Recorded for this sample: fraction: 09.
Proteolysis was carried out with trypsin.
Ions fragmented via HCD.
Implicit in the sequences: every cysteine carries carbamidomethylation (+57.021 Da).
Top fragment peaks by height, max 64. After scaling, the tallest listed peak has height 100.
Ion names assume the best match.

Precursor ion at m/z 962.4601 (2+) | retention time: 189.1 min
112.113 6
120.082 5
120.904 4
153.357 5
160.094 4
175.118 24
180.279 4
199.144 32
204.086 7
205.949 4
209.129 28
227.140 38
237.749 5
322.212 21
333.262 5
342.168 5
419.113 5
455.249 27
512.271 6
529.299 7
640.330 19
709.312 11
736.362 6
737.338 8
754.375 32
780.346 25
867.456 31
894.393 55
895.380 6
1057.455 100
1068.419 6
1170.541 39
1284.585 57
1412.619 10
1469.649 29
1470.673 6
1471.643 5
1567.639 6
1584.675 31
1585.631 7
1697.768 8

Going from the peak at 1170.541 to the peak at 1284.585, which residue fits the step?
The spacing of 114.044 matches asparagine (N), whose residue mass is 114.043.

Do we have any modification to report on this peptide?
Reportable modification: yes; acetylation on the N-terminus.

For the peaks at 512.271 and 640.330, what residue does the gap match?
Here the gap is 128.059, a match for glutamine (Q) with its residue mass of 128.059.

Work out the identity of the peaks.
175.118 y1
199.144 a2
209.129 b2-H2O
227.140 b2
322.212 b3-H2O
455.249 b4
512.271 b5
640.330 b6
709.312 y5
736.362 b7-H2O
737.338 b7-NH3
754.375 b7
780.346 y6
867.456 b8
894.393 y7
1057.455 y8
1170.541 y9
1284.585 y10
1412.619 y11
1469.649 y12
1567.639 y13-NH3
1584.675 y13
1697.768 y14

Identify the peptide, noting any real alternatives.
[Acetyl]-LALDGQNIYNACCTLR (very high)

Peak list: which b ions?
b2, b4, b5, b6, b7 and b8.